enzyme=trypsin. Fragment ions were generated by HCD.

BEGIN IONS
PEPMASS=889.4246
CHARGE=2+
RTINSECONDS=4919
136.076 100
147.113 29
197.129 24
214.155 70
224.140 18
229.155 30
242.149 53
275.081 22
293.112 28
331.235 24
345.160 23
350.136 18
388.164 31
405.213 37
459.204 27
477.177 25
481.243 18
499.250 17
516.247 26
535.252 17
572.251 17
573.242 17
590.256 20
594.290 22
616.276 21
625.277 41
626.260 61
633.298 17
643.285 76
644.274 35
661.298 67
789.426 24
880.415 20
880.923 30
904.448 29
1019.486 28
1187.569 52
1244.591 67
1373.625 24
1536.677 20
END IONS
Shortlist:
#1 QLYEGPADDANC[+57.0215]IAIK: almost certain, 99%
Molecular formula: C76H120N20O27S; Error: -0.3 ppm; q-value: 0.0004; Termini: one end was not made by the enzyme; Order not fixed by the main ion series: Q1-L2, P6-A7, A10-I13, A14-I15
Ions assigned: imm Y at 136.076; y1 at 147.113; a2 at 214.155; b2-H2O at 224.140; b2 at 242.149; NC[+57.0215] internal at 275.081; YE internal at 293.112; y3 at 331.235; C[+57.0215]IA internal at 345.160; YEG internal at 350.136; NC[+57.0215]I internal at 388.164; b3 at 405.213; ANC[+57.0215]I internal at 459.204; b4-H2O at 516.247; y11++ at 594.290; y7 at 789.426; p-H2O++ at 880.415; p-NH3++ at 880.923; y8 at 904.448; y9 at 1019.486; y11 at 1187.569; y12 at 1244.591; y13 at 1373.625; y14 at 1536.677